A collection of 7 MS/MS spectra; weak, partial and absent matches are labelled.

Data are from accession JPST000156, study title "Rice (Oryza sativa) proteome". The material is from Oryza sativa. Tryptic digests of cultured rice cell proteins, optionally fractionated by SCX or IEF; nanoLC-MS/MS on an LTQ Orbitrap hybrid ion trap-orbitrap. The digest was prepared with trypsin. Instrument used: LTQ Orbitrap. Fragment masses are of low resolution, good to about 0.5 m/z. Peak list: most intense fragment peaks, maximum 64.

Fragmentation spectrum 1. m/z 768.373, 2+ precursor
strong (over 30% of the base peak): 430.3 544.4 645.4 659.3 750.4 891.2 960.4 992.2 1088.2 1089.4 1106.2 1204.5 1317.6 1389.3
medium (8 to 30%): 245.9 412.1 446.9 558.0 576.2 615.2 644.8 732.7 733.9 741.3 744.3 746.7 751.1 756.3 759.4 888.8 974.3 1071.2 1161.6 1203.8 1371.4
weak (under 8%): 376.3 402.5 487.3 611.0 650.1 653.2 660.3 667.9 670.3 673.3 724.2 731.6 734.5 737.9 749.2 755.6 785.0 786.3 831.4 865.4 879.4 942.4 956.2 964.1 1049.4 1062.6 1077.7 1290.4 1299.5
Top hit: AFLDEWETNPSVK - secure
Mods: none
Calculated monoisotopic mass: 1534.7304 Da
Bonds covered: 9 of 12
Residues whose order the peaks leave open: W6-E7, P10-S11, V12-K13
Peak annotations: 245.9: y2, 412.1: y4-H2O, 430.3: y4, 446.9: b4, 544.4: y5, 558.0: b5-H2O, 576.2: b5, 645.4: y6, 659.3: y11++, 732.7: y12++, 744.3: b6-H2O, 756.3: y7-H2O, 759.4: prec-H2O++, 891.2: b7, 942.4: y8-H2O, 960.4: y8, 974.3: b8-H2O, 992.2: b8, 1089.4: y9, 1204.5: y10, 1290.4: b11, 1299.5: y11-H2O, 1317.6: y11, 1371.4: b12-H2O

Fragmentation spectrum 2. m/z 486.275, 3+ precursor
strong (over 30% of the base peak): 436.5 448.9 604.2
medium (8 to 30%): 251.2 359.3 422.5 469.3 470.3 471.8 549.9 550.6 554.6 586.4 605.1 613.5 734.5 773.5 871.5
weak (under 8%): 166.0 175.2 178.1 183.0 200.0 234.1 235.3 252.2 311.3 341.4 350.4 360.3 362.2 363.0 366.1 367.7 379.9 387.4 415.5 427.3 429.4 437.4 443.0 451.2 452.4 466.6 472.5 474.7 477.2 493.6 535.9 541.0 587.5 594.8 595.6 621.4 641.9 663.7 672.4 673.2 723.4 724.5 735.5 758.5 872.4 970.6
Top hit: IHVRVEHVQPSR - uncertain; else LHVRVEHVQPSR - uncertain
Peak annotations (best match): 175.2: y1, 251.2: b2, 350.4: b3, 359.3: y3, 360.3: y3 13C, 362.2: y6++, 367.7: b6++, 436.5: b7++, 448.9: y11+++, 469.3: y4-H2O, 549.9: b9++, 554.6: y9++, 586.4: y5, 604.2: y10++, 641.9: b11++, 672.4: y11++, 723.4: y6, 724.5: y6 13C, 734.5: b6, 735.5: b6 13C, 871.5: b7, 872.4: b7 13C, 970.6: b8

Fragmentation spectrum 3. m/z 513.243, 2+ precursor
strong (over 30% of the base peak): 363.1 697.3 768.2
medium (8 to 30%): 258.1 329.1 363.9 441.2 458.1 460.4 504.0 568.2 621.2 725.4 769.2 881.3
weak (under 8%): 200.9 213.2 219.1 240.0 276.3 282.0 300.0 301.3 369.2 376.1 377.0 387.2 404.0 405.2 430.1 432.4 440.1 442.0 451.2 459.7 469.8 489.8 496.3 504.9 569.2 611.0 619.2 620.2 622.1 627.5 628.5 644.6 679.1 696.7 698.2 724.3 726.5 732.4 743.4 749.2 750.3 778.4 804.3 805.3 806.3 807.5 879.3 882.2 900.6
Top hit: SGLAEYEEK - secure
Mods: none
Calculated monoisotopic mass: 1024.4713 Da
Bonds covered: 7 of 8
Residues whose order the peaks leave open: none
Peak annotations: 258.1: b3, 329.1: b4, 405.2: y3, 430.1: a5, 440.1: b5-H2O, 441.2: y7++ or b5-NH3, 458.1: b5, 469.8: y8++, 504.0: prec-H2O++, 568.2: y4, 569.2: y4 13C, 621.2: b6, 622.1: b6 13C, 679.1: y5-H2O, 697.3: y5, 698.2: y5 13C, 732.4: b7-H2O, 768.2: y6, 769.2: y6 13C, 879.3: b8, 881.3: y7, 882.2: y7 13C

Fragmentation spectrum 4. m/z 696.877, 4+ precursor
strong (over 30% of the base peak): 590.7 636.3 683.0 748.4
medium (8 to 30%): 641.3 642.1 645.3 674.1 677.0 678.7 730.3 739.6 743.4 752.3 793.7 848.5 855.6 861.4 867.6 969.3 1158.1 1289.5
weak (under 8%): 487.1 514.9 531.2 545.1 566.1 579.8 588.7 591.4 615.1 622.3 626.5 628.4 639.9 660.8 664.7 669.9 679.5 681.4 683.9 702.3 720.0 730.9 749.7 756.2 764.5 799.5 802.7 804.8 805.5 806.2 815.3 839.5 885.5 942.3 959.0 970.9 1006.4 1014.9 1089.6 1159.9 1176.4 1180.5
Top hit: IADASGLQWFSIITTPNPIFSHLAGK - probable
Mods: none
Calculated monoisotopic mass: 2783.4647 Da
Bonds covered: 10 of 25
Residues whose order the peaks leave open: I1-A2, D3-L7, I13-T14, P16-N17, P18-K26
Peak annotations: 590.7: y11++, 628.4: b7, 641.3: y12++, 645.3: b12++, 677.0: y18+++, 743.4: b14-H2O++, 748.4: y14++, 752.3: b14++, 756.2: b8, 793.7: b15-H2O++, 848.5: y16++, 867.6: y24+++, 942.3: b9, 969.3: y9, 1014.9: y18++, 1089.6: b10, 1176.4: b11, 1180.5: y11, 1289.5: b12

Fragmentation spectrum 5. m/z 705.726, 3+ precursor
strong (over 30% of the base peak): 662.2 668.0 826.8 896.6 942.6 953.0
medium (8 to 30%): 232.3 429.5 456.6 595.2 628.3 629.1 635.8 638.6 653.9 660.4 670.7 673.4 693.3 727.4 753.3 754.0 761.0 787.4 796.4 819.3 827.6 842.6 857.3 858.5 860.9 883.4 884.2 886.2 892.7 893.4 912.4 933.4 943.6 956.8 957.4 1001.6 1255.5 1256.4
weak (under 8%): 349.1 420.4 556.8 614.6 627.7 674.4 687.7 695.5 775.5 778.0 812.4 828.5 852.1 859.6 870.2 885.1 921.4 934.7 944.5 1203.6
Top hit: IPLAEALTGHTVHLTTLDGR - secure
Mods: none
Calculated monoisotopic mass: 2114.1484 Da
Bonds covered: 13 of 19
Residues whose order the peaks leave open: L7-T8, G9-H10, T11-V12, T16-D18, G19-R20
Peak annotations: 232.3: y2, 556.8: y10++, 595.2: b6, 635.8: y18+++, 653.9: y12++, 662.2: y6, 668.0: y19+++, 670.7: b13++, 695.5: y13-H2O++, 727.4: b14++, 761.0: y14++, 775.5: y7, 778.0: b15++, 787.4: y15-H2O++, 796.4: y15++, 852.1: y16-H2O++, 860.9: y16++, 896.6: y17++, 912.4: y8, 942.6: b18++, 953.0: y18++, 1001.6: y19++, 1203.6: b12

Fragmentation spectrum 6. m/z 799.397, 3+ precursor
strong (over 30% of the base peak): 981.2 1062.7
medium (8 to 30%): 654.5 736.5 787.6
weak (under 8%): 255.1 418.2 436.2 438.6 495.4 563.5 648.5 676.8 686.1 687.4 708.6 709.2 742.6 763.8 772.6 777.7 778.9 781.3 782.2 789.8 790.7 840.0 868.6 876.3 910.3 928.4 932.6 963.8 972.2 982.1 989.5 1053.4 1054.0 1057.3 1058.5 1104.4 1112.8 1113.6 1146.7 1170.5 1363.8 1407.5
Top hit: NGTYPQGSFLNIDIPTDAAHHK - secure
Mods: none
Calculated monoisotopic mass: 2395.1557 Da
Bonds covered: 5 of 21
Residues whose order the peaks leave open: N1-T3, P5-Q6, G7-I14, P15-H20, H21-K22
Peak annotations: 255.1: b3-H2O, 418.2: b4-H2O, 654.5: y18+++, 736.5: y20-H2O+++, 787.6: y14-H2O++, 868.6: y16++, 876.3: y8, 981.2: y18++, 1057.3: b20++, 1062.7: y19++

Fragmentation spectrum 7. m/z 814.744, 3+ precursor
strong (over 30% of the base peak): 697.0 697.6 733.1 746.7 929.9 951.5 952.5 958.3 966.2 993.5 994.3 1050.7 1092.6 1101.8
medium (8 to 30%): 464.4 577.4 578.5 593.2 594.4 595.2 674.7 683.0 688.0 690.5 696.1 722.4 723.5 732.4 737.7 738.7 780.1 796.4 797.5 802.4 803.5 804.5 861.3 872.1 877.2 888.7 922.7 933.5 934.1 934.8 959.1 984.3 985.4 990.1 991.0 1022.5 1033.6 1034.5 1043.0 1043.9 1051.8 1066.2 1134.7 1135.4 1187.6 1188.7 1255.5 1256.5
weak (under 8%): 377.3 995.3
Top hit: GGDQVAGHSGLLYHVFNLLSSDR - secure
Mods: none
Calculated monoisotopic mass: 2441.2088 Da
Bonds covered: 16 of 22
Residues whose order the peaks leave open: G1-Q4, S9-L11, S21-D22
Peak annotations: 377.3: y3, 577.4: y5, 578.5: y5 13C, 688.0: b14-H2O++, 690.5: y6, 697.0: b14++, 722.4: b8, 732.4: y12++, 746.7: b15++, 804.5: y7, 877.2: b17++, 929.9: y16++, 933.5: b18++ or y8-H2O, 951.5: y8, 952.5: y8 13C, 958.3: y17++, 990.1: b19++, 993.5: y18++, 1033.6: b20++ or y9-NH3, 1043.0: y19++, 1050.7: y9, 1051.8: y9 13C, 1092.6: b12, 1134.7: b22++, 1187.6: y10, 1188.7: y10 13C, 1255.5: b13, 1256.5: b13 13C